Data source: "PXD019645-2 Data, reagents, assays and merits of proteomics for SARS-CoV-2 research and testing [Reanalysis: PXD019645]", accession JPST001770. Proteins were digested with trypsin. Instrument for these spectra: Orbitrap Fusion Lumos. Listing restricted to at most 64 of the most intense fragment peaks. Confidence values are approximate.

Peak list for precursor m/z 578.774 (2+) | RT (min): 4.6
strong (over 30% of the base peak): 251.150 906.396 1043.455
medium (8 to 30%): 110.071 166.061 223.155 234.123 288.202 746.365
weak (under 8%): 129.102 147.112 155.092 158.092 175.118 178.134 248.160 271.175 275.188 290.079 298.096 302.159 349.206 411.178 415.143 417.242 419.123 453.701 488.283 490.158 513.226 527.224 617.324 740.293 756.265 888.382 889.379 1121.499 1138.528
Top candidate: LHC(cam)EEAELR (prob. 0.99)
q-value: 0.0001 | Residues whose order the peaks leave open: none
Annotated peaks:
110.071  imm H
158.092  y_1-NH3
175.118  y_1
223.155  a_2
251.150  b_2
271.175  y_2-NH3
288.202  y_2
290.079  int. C(cam)E
298.096  int. HC(cam)
411.178  b_3
417.242  y_3
419.123  int. C(cam)EE
453.701  y_7++
488.283  y_4
490.158  int. C(cam)EEA
513.226  y_8-H2O++
617.324  y_5
746.365  y_6
888.382  y_7-H2O
906.396  y_7
1043.455  y_8